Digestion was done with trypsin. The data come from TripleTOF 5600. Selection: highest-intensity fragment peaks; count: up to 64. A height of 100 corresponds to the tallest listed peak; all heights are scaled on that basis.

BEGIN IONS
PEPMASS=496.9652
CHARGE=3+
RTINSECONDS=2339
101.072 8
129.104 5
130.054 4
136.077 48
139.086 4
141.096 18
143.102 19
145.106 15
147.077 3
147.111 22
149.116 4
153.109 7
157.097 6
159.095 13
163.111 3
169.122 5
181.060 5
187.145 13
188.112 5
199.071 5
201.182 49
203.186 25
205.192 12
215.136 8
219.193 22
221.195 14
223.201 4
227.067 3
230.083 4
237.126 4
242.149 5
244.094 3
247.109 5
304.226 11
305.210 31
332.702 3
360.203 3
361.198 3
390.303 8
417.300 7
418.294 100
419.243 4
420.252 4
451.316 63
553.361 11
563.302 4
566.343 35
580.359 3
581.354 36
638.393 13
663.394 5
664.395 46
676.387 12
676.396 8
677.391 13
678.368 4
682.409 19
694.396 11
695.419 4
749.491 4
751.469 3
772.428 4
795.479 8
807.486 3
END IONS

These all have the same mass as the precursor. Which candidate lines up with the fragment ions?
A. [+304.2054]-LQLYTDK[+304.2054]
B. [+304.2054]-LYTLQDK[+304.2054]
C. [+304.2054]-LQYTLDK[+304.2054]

The answer is B. b and y ions matched in the spectrum: 3 for A, 8 for B and 3 for C.

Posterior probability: 99%
Assignments: 101.072 (Q immonium), 136.077 (Y immonium), 187.145 (int(TL-CO)), 215.136 (int(TL)), 242.149 (int(LQ)), 305.210 (cleaved tag), 390.303 (a1), 418.294 (b1), 451.316 (y1), 553.361 (a2), 566.343 (y2), 581.354 (b2), 664.395 (b3-H2O), 676.396 (y3-H2O), 682.409 (b3), 694.396 (y3), 795.479 (b4), 807.486 (y4)